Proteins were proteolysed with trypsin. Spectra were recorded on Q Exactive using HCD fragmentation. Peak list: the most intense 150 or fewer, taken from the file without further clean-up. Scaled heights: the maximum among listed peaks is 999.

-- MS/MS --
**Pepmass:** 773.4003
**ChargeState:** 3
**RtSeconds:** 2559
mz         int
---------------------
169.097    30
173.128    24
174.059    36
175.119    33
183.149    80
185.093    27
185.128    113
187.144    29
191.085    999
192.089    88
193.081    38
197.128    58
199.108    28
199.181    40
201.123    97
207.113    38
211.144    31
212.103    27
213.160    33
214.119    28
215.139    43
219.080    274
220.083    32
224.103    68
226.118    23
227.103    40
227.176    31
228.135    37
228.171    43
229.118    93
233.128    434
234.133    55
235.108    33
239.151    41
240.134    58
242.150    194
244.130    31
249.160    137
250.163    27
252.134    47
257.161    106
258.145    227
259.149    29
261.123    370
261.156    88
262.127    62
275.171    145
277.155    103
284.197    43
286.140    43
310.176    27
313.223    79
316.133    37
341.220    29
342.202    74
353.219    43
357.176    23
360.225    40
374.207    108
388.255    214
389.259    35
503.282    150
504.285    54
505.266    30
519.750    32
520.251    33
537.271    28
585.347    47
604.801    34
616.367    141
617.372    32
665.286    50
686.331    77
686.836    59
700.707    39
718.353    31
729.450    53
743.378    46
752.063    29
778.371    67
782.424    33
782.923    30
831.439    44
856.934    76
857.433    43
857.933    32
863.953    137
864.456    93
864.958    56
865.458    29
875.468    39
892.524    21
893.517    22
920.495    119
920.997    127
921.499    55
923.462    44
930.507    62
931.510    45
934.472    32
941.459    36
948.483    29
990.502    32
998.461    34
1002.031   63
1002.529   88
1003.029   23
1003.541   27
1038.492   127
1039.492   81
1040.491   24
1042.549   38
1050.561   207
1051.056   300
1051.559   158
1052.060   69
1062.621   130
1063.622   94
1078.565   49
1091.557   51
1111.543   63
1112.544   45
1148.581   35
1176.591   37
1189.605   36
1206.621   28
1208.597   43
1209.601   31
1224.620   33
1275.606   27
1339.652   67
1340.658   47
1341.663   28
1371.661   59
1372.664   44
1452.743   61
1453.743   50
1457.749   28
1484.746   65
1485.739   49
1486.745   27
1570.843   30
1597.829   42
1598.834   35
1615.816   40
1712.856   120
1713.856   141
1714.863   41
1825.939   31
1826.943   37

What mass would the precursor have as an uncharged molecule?
It is 2317.179 Da, since (m/z − 1.00728) × 3 gives that value.

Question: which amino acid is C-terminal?
Lysine, written K.

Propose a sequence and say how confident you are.
1. M(+15.99)APYIYTERN(+0.98)GIYIIDLQK - high, 95%

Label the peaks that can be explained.
a2 191.085; a2 M+1 192.089; b2 219.080; b2 M+1 220.083; b3-CH4SO 252.134; y2-H2O 257.161; y2-NH3 258.145; y2-NH3 M+1 259.149; y2 275.171; int N(+0.98)GI 286.140; b3 316.133; int IID 342.202; int DLQ 357.176; int PYI 374.207; y3 388.255; y3 M+1 389.259; y4 503.282; y4 M+1 504.285; int YIID 505.266; int PYIY 537.271; y5 616.367; y5 M+1 617.372; y17^3+ 700.707; y6 729.450; precursor-CH4SO^3+ 752.063; y13^2+ 782.424; y13^2+ M+1 782.923; y14^2+ 863.953; y14^2+ M+1 864.456; y14^2+ M+2 864.958; y14^2+ M+3 865.458; y15^2+ 920.495; y15^2+ M+1 920.997; y15^2+ M+2 921.499; y16^2+ 1002.031; y16^2+ M+1 1002.529; y16^2+ M+2 1003.029; y17^2+ 1050.561; y17^2+ M+1 1051.056; y17^2+ M+2 1051.559; y17^2+ M+3 1052.060; y9 1062.621; y9 M+1 1063.622